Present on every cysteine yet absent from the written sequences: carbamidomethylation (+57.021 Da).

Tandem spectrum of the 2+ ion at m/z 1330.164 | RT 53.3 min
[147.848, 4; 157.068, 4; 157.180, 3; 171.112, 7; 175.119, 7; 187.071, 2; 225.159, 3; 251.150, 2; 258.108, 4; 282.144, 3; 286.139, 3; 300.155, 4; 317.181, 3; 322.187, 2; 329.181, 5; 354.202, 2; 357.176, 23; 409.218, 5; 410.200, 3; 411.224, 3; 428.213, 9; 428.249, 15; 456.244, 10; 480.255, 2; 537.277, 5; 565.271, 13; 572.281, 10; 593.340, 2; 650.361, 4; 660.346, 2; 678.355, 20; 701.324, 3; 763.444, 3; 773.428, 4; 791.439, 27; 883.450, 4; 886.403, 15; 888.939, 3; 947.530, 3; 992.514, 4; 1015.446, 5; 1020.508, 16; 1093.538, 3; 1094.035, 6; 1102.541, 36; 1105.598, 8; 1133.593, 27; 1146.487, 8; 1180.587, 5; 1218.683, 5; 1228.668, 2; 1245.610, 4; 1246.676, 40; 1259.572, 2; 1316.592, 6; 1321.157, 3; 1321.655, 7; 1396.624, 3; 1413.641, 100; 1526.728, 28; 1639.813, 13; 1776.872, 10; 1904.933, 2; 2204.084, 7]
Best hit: VAEGVPTTQHLLPGLMEGQEYSFR
Posterior probability: 99%
Mods: none | Calculated mass: 2658.3112 Da | Backbone bonds with an ion: 19 of 23 | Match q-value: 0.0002
Peak annotations: b2+ (171.112) | y1+ (175.119) | internal-EG (187.071) | internal-HL (251.150) | internal-QE (258.108) | b3-H2O+ (282.144) | internal-EGV (286.139) | b3+ (300.155) | y2+ (322.187) | a4+ (329.181) | b4+ (357.176) | y3+ (409.218) | internal-PTTQ (428.213) | a5+ (428.249) | b5+ (456.244) | internal-TQHL (480.255) | internal-PTTQH (565.271) | y4+ (572.281) | internal-PTTQHL (678.355) | y5+ (701.324) | b9+ (883.450) | y7+ (886.403) | y15++ (888.939) | a10+ (992.514) | y8+ (1015.446) | b10+ (1020.508) | y19-H2O++ (1093.538) | y19-NH3++ (1094.035) | y19++ (1102.541) | a11+ (1105.598) | b11+ (1133.593) | y9+ (1146.487) | y21++ (1180.587) | a12+ (1218.683) | b12-H2O+ (1228.668) | b12+ (1246.676) | y10+ (1259.572) | y11+ (1316.592) | precursor-H2O++ (1321.157) | precursor-NH3++ (1321.655) | y12-NH3+ (1396.624) | y12+ (1413.641) | y13+ (1526.728) | y14+ (1639.813) | y15+ (1776.872) | y16+ (1904.933) | y19+ (2204.084)

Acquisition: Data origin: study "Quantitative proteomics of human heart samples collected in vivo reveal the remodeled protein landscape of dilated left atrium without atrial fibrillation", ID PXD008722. Organism: Homo sapiens. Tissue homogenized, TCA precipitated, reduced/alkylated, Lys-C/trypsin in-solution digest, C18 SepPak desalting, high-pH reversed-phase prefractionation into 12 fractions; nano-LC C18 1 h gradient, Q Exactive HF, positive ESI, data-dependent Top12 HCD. Experimental condition: material: right atrium biopsy; clinical group: mitral valve regurgitation; fraction: 3. The peptides result from digestion with trypsin. Fragmentation used: HCD.